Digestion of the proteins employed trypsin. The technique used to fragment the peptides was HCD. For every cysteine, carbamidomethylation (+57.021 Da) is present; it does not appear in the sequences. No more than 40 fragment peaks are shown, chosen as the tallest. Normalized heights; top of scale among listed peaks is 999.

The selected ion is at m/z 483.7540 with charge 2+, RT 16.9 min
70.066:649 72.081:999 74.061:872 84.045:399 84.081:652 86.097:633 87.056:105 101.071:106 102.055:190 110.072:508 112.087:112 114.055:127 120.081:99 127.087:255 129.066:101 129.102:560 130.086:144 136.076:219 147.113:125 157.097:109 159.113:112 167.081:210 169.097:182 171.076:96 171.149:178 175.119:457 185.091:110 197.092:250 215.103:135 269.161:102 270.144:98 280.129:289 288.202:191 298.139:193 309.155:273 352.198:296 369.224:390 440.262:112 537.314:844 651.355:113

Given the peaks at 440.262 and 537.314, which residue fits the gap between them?
Measured gap 97.052 versus residue mass 97.053: a match to proline (P).

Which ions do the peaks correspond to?
175.119 = y1 +R; 369.224 = y3 +PP; 440.262 = y4 +A; 537.314 = y5 +P; 269.161 = y5^2; 651.355 = y6 +N; 114.055 = b1 +[Acetyl]-A; 215.103 = b2 +T; 352.198 = y3-NH3; 197.092 = b2-H2O; 298.139 = b3-H2O; 70.066 = imm. P; 74.061 = imm. T; 87.056 = imm. N; 112.087 = imm. R-NH3

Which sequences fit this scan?
[Acetyl]-ATTNPAPPR - 99%

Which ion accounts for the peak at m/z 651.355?
m/z 651.355 is labelled y6, which refers to the last 6 residues (NPAPPR), charge 1+.

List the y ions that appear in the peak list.
y1, y3, y4, y5 and y6.

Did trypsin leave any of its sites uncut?
It has none.

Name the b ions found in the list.
b1 and b2.